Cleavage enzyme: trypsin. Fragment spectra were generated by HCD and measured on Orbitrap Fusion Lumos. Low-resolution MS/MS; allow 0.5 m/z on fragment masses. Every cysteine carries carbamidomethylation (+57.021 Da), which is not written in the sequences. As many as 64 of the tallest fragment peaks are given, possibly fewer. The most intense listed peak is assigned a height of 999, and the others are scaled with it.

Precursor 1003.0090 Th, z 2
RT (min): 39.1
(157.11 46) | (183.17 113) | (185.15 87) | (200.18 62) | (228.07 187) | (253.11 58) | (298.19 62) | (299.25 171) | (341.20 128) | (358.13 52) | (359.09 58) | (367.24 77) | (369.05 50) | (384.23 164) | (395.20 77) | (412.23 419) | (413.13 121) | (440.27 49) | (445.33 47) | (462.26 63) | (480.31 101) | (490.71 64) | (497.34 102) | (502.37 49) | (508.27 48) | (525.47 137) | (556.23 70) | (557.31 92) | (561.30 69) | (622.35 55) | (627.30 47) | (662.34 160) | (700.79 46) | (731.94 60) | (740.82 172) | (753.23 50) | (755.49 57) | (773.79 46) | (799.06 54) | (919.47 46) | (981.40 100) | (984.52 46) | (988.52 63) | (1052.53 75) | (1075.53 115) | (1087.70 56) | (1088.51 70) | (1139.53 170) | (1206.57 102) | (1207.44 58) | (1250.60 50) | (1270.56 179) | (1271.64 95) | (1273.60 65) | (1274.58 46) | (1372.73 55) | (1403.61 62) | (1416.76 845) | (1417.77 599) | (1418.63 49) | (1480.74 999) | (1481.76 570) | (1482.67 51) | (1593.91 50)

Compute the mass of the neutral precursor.
Mass (neutral) 2004.003 Da, computed as (m/z − 1.00728) × 2.

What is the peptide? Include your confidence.
IALNIPIMSAGM(ox)DTVTEGR
Match confidence: 0.99

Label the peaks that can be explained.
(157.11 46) ? | (183.17 113) ? | (185.15 87) b2 | (200.18 62) ? | (228.07 187) ? | (253.11 58) ? | (298.19 62) b3 | (299.25 171) ? | (341.20 128) ? | (358.13 52) ? | (359.09 58) ? | (367.24 77) ? | (369.05 50) ? | (384.23 164) a4 | (395.20 77) b4-NH3 | (412.23 419) b4 | (413.13 121) b4 iso1 | (440.27 49) ? | (445.33 47) y4-NH3 | (462.26 63) y4 | (480.31 101) ? | (490.71 64) ? | (497.34 102) a5 | (502.37 49) ? | (508.27 48) b5-NH3 | (525.47 137) b5 | (556.23 70) ? | (557.31 92) ? | (561.30 69) y5 | (622.35 55) b6 | (627.30 47) ? | (662.34 160) y6 | (700.79 46) ? | (731.94 60) y14-H2O++ | (740.82 172) y14++ | (753.23 50) ? | (755.49 57) ? | (773.79 46) ? | (799.06 54) ? | (919.47 46) ? | (981.40 100) y9 | (984.52 46) ? | (988.52 63) ? | (1052.53 75) y10 | (1075.53 115) ? | (1087.70 56) ? | (1088.51 70) ? | (1139.53 170) y11 | (1206.57 102) ? | (1207.44 58) ? | (1250.60 50) ? | (1270.56 179) y12 | (1271.64 95) y12 iso1 | (1273.60 65) ? | (1274.58 46) ? | (1372.73 55) ? | (1403.61 62) ? | (1416.76 845) a14 | (1417.77 599) ? | (1418.63 49) ? | (1480.74 999) y14 | (1481.76 570) y14 iso1 | (1482.67 51) ? | (1593.91 50) y15